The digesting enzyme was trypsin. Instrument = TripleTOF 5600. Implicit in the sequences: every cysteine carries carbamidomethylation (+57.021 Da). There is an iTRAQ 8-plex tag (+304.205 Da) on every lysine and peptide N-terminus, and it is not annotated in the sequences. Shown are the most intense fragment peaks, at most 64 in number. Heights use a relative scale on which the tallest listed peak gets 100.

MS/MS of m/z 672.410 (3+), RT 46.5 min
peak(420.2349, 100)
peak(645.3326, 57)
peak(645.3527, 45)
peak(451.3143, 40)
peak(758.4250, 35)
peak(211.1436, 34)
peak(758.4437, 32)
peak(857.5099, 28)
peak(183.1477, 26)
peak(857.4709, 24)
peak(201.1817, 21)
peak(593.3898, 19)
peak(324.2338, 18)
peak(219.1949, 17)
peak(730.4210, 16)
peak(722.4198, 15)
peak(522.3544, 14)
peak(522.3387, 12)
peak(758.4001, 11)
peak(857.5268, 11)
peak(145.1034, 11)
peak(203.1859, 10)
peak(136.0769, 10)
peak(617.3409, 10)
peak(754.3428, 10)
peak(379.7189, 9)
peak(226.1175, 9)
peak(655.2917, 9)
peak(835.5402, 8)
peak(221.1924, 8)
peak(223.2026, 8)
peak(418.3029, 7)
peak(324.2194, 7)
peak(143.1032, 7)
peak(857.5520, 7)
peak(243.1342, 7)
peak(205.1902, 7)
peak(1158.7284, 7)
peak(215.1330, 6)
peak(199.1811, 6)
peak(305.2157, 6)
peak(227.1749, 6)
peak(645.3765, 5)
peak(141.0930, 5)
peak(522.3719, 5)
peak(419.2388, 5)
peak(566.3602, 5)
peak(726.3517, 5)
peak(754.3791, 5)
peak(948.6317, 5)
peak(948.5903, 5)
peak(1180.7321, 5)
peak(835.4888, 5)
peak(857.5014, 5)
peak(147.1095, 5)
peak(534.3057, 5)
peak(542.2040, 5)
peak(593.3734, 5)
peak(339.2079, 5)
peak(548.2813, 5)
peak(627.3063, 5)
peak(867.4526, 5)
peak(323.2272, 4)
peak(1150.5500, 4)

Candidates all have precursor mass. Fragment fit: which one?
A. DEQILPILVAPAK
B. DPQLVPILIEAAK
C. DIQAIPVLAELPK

DPQLVPILIEAAK, option B. Ion types: b and y; matched: 3 for A, 10 for B and 2 for C.

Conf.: 0.99
Explained peaks: 420.2349 b1, 451.3143 y1, 522.3387 y7-H2O²⁺, 522.3544 y2, 593.3898 y3, 645.3527 b3, 758.4437 b4, 857.5014 b5, 948.5903 y6, 1158.7284 y8, 1180.7321 b8